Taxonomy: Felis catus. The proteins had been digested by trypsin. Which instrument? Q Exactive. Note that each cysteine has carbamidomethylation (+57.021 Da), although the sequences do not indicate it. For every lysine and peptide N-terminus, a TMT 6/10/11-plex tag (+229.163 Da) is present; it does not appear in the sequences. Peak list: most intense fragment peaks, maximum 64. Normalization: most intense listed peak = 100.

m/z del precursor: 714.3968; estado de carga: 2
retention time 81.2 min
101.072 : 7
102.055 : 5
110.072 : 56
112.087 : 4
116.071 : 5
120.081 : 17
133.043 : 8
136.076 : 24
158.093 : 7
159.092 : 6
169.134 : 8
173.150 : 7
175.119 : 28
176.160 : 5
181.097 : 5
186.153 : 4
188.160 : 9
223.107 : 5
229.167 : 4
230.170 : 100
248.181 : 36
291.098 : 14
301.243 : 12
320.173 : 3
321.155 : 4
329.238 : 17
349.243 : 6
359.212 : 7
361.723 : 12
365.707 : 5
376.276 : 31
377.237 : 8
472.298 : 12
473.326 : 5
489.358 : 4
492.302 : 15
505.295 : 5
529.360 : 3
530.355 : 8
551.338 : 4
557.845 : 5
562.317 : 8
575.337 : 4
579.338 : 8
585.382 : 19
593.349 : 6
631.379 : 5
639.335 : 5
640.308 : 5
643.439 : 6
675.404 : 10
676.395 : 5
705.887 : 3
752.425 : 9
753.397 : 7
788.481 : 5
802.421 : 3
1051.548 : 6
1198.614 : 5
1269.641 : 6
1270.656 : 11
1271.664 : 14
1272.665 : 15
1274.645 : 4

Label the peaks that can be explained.
y1 175.12; y6 640.31; y7 753.40; y10 1051.55; b1 377.24; b2 505.30; b3 562.32; b4 675.40; b5 788.48; y1-NH3 158.09; y2-H2O 320.17; y2-NH3 321.16; a1 349.24; prec-NH3²⁺ 705.89; Q immonium 101.07; R-NH3 immonium 112.09; F immonium 120.08; Y immonium 136.08; whole tag 230.17

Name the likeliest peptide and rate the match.
FQGLIGGTSYR
Match probability: 99%

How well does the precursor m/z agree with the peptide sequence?
Theoretical m/z = 714.3959, thus error = +1.3 ppm.